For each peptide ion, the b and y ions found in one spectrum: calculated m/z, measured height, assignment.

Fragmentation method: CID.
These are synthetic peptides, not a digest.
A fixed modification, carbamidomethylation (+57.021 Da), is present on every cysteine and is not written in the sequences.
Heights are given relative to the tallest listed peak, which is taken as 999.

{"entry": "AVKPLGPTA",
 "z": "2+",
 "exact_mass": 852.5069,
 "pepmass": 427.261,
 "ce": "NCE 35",
 "data": [[171.113, 270, "b2"], [288.155, 40, "y3"], [299.208, 90, "b3"], [332.213, 20, "b7 2+"], [342.208, 20, "y7 2+"], [345.177, 60, "y4"], [382.737, 290, "b8 2+"], [391.742, 40, "y8 2+"], [396.261, 10, "b4"], [509.345, 80, "b5"], [555.314, 450, "y6"], [566.366, 50, "b6"], [683.409, 999, "y7"], [764.466, 10, "b8"]]}

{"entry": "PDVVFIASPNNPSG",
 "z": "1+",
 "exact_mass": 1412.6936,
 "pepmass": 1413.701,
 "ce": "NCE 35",
 "data": [[558.292, 90, "b5"], [585.263, 490, "y6"], [671.376, 190, "b6"], [672.295, 799, "y7"], [742.413, 230, "b7"], [743.332, 330, "y8"], [829.445, 569, "b8"], [856.416, 150, "y9"], [926.498, 50, "b9"], [1003.484, 220, "y10"], [1040.541, 130, "b10"], [1102.553, 60, "y11"], [1154.584, 999, "b11"], [1251.637, 90, "b12"], [1338.669, 240, "b13"]]}

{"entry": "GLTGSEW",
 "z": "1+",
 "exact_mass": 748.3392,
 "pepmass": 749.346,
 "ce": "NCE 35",
 "data": [[329.182, 32, "b4"], [334.140, 64, "y2"], [416.214, 161, "b5"], [421.172, 64, "y3"], [478.193, 145, "y4"], [545.257, 999, "b6"], [579.241, 774, "y5"], [692.325, 48, "y6"]]}

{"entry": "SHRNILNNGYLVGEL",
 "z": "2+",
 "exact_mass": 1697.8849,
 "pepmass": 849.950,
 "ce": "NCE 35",
 "data": [[318.166, 13, "y3"], [381.199, 25, "b3"], [417.234, 51, "y4"], [418.230, 13, "b7 2+"], [475.252, 25, "b8 2+"], [495.242, 25, "b4"], [503.762, 51, "b9 2+"], [530.318, 51, "y5"], [585.294, 190, "b10 2+"], [608.326, 89, "b5"], [641.836, 329, "b11 2+"], [691.370, 619, "b12 2+"], [693.382, 63, "y6"], [719.881, 670, "b13 2+"], [721.410, 152, "b6"], [750.403, 126, "y7"], [784.402, 999, "b14 2+"], [806.434, 101, "y14 2+"], [835.453, 89, "b7"], [864.446, 25, "y8"], [949.496, 63, "b8"], [978.489, 38, "y9"], [1006.518, 51, "b9"], [1091.573, 51, "y10"], [1169.581, 139, "b10"], [1282.665, 190, "b11"], [1381.734, 25, "b12"], [1438.755, 51, "b13"], [1474.801, 25, "y13"]]}

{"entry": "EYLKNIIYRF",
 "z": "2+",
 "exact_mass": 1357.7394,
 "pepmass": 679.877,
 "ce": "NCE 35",
 "data": [[293.113, 147, "b2"], [322.187, 118, "y2"], [406.197, 59, "b3"], [477.282, 176, "y7 2+"], [485.251, 264, "y3"], [534.292, 294, "b4"], [597.338, 382, "b9 2+"], [598.335, 617, "y4"], [615.356, 264, "y9 2+"], [648.335, 59, "b5"], [711.419, 382, "y5"], [761.419, 59, "b6"], [825.462, 999, "y6"], [874.503, 29, "b7"], [953.557, 294, "y7"], [1066.641, 88, "y8"]]}

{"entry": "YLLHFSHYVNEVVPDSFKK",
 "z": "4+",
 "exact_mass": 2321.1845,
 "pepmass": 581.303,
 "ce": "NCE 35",
 "data": [[277.155, 20, "b2"], [300.157, 10, "b7 3+"], [361.198, 340, "y6 2+"], [410.732, 60, "y7 2+"], [422.276, 10, "y3"], [449.732, 20, "b7 2+"], [460.266, 20, "y8 2+"], [468.563, 60, "b11 3+"], [475.586, 10, "y12 3+"], [501.586, 20, "b12 3+"], [509.308, 60, "y4"], [521.272, 10, "y13 3+"], [524.787, 50, "y9 2+"], [527.298, 20, "b4"], [531.264, 40, "b8 2+"], [534.609, 30, "b13 3+"], [550.282, 10, "y14 3+"], [566.959, 70, "b14 3+"], [599.305, 10, "y15 3+"], [605.302, 10, "b15 3+"], [624.335, 50, "y5"], [631.343, 10, "y11 2+"], [637.819, 40, "b10 2+"], [644.992, 60, "y16 3+"], [682.686, 160, "y17 3+"], [683.335, 90, "b17 3+"], [702.341, 959, "b11 2+"], [712.875, 30, "y12 2+"], [720.381, 30, "y18 3+"], [721.388, 669, "y6"], [751.875, 999, "b12 2+"], [801.409, 300, "b13 2+"], [820.456, 60, "y7"], [898.457, 20, "b7"], [1160.589, 10, "b9"]]}

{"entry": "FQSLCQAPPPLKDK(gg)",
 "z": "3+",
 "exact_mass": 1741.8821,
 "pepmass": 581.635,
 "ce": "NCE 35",
 "data": [[261.156, 10, "y1"], [276.134, 40, "b2"], [357.711, 30, "y5 2+"], [406.237, 90, "y6 2+"], [454.764, 999, "y7 2+"], [476.250, 20, "b4"], [490.282, 40, "y8 2+"], [504.278, 10, "y3"], [554.311, 20, "y9 2+"], [634.327, 30, "y10 2+"], [636.281, 20, "b5"], [690.869, 20, "y11 2+"], [714.414, 100, "y5"], [734.385, 170, "y12 2+"], [741.874, 30, "b13 2+"], [764.340, 80, "b6"], [811.467, 170, "y6"], [835.377, 250, "b7"], [908.520, 170, "y7"], [932.429, 10, "b8"]]}

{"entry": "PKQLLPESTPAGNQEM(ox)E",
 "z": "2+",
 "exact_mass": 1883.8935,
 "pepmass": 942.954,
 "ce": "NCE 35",
 "data": [[295.096, 10, "y2"], [354.214, 20, "b3"], [424.138, 10, "y3"], [467.298, 70, "b4"], [552.197, 70, "y4"], [580.382, 569, "b5"], [581.827, 210, "b11 2+"], [666.240, 20, "y5"], [667.359, 20, "b13 2+"], [677.434, 20, "b6"], [723.261, 40, "y6"], [731.388, 10, "b14 2+"], [794.299, 20, "y7"], [795.910, 50, "b15 2+"], [806.477, 130, "b7"], [869.427, 80, "b16 2+"], [891.351, 559, "y8"], [893.509, 200, "b8"], [894.428, 70, "y16 2+"], [992.399, 110, "y9"], [994.557, 480, "b9"], [1079.431, 80, "y10"], [1091.609, 10, "b10"], [1162.647, 110, "b11"], [1208.474, 20, "y11"], [1219.668, 40, "b12"], [1305.526, 999, "y12"], [1333.711, 50, "b13"], [1418.610, 80, "y13"], [1461.770, 30, "b14"], [1531.694, 20, "y14"], [1590.812, 30, "b15"], [1659.753, 10, "y15"]]}

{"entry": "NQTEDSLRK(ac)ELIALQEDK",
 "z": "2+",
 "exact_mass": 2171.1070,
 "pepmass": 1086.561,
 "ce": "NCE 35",
 "data": [[344.156, 30, "b3"], [391.182, 140, "y3"], [473.199, 20, "b4"], [519.241, 230, "y4"], [529.790, 10, "y9 2+"], [557.778, 140, "b9 2+"], [588.226, 60, "b5"], [614.843, 80, "y10 2+"], [622.299, 120, "b10 2+"], [632.325, 400, "y5"], [675.258, 20, "b6"], [678.841, 120, "b11 2+"], [692.893, 40, "y11 2+"], [703.362, 999, "y6"], [735.383, 160, "b12 2+"], [749.435, 20, "y12 2+"], [770.902, 60, "b13 2+"], [788.342, 20, "b7"], [792.951, 579, "y13 2+"], [816.446, 270, "y7"], [827.444, 40, "b14 2+"], [850.465, 240, "y14 2+"], [914.986, 40, "y15 2+"], [929.530, 280, "y8"], [944.443, 140, "b8"], [965.510, 230, "y16 2+"], [1013.508, 60, "b17 2+"], [1029.539, 10, "y17 2+"], [1058.573, 200, "y9"], [1114.549, 110, "b9"], [1228.678, 140, "y10"], [1243.591, 280, "b10"], [1356.675, 330, "b11"], [1384.779, 40, "y11"], [1469.759, 759, "b12"], [1497.864, 30, "y12"], [1540.797, 280, "b13"], [1584.896, 130, "y13"], [1653.881, 200, "b14"], [1699.922, 20, "y14"], [1781.939, 70, "b15"], [1910.982, 40, "b16"], [1930.013, 10, "y16"]]}

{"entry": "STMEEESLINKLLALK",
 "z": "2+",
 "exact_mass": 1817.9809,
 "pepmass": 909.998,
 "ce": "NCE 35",
 "data": [[260.197, 60, "y2"], [320.127, 30, "b3"], [331.234, 260, "y3"], [444.318, 250, "y4"], [449.170, 60, "b4"], [456.816, 40, "y8 2+"], [513.358, 30, "y9 2+"], [556.874, 80, "y10 2+"], [557.402, 230, "y5"], [578.213, 90, "b5"], [621.395, 120, "y11 2+"], [631.800, 130, "b11 2+"], [685.497, 529, "y6"], [688.342, 120, "b12 2+"], [707.255, 170, "b6"], [744.884, 140, "b13 2+"], [750.438, 400, "y13 2+"], [780.403, 240, "b14 2+"], [794.287, 160, "b7"], [799.540, 889, "y7"], [815.958, 879, "y14 2+"], [836.945, 150, "b15 2+"], [866.482, 280, "y15 2+"], [912.624, 70, "y8"], [1020.455, 240, "b9"], [1025.708, 460, "y9"], [1112.740, 999, "y10"], [1134.498, 90, "b10"], [1241.783, 609, "y11"], [1262.593, 100, "b11"], [1370.825, 300, "y12"], [1375.677, 360, "b12"], [1488.761, 440, "b13"], [1499.868, 120, "y13"], [1559.799, 390, "b14"], [1630.908, 20, "y14"], [1672.883, 290, "b15"]]}

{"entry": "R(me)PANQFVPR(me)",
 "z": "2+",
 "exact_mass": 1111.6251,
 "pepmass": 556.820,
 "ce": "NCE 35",
 "data": [[189.135, 500, "y1"], [227.132, 60, "b4 2+"], [266.666, 40, "y4 2+"], [268.177, 160, "b2"], [286.187, 230, "y2"], [291.161, 40, "b5 2+"], [339.214, 60, "b3"], [364.696, 130, "b6 2+"], [385.256, 120, "y3"], [387.716, 70, "y6 2+"], [414.230, 210, "b7 2+"], [423.235, 50, "y7 2+"], [453.257, 110, "b4"], [462.756, 150, "b8 2+"], [471.761, 440, "y8 2+"], [532.324, 509, "y4"], [581.315, 100, "b5"], [660.383, 90, "y5"], [728.384, 140, "b6"], [774.426, 130, "y6"], [827.452, 999, "b7"], [845.463, 140, "y7"], [924.505, 430, "b8"], [942.516, 509, "y8"]]}